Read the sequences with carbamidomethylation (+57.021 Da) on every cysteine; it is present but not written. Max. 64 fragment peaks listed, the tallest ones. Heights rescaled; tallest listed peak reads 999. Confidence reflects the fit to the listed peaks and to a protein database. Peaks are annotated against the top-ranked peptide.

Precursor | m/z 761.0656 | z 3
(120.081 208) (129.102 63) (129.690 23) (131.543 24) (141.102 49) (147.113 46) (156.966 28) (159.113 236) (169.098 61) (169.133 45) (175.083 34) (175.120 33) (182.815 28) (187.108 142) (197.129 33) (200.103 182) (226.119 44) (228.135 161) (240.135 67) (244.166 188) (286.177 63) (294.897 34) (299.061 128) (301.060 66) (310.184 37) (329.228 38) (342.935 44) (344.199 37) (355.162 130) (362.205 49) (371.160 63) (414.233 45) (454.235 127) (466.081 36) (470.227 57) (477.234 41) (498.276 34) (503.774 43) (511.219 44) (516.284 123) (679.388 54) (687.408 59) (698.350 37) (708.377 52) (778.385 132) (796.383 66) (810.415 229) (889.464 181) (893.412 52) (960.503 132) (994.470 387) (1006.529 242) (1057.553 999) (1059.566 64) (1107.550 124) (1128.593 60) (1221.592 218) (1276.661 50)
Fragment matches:
  147.113 y1 +K
  244.166 y2 +P
  687.408 y7
  889.464 y9 +SD
  960.503 y10 +A
  1057.553 y11 +P
  1128.593 y12 +A
  200.103 b2 +AQ
  810.415 b8
  454.235 b9^2 +P
  1006.529 b10 +V
  503.774 b10^2
  129.102 y1-H2O
  141.102 internal AP-CO
  159.113 internal VS-CO
  169.098 internal AP
  169.133 internal PV-CO
  187.108 internal VS
  197.129 internal PV
  226.119 internal PGA
  240.135 internal APA
  344.199 internal PVF
  355.162 internal PGAE
  371.160 internal PASD
  470.227 internal PASDV
  120.081 immonium F
Likeliest peptide: AQQKPGAEPVFAPASDVSASVPK (confidence 99%)
PTMs: none; Elemental formula: C101H161N27O33; Monoisotopic mass: 2280.1750 Da; Intensity explained: 61%; Bond coverage: 11 of 22; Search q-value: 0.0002; From protein: Piwi-like protein Ago3 (LOC113491833, A0A7E5V964); Species: Trichoplusia ni; Order taken from the database: A1-Q2, Q3-E8, S15-D16, V17-V21

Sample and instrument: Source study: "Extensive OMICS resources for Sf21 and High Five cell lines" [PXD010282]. The study covers Spodoptera frugiperda and Trichoplusia ni. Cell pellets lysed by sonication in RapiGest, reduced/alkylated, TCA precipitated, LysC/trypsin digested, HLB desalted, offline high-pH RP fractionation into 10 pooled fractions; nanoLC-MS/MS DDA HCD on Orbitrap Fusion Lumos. Recorded for this sample: strain: High Five; material: cells; extract: tryptic peptides, high pH reversed-phase prefractionated; method: MaxQuant Andromeda peak list, HCD FTMS. Protease: trypsin. The software merged each recognised isotope cluster into one peak at charge 1.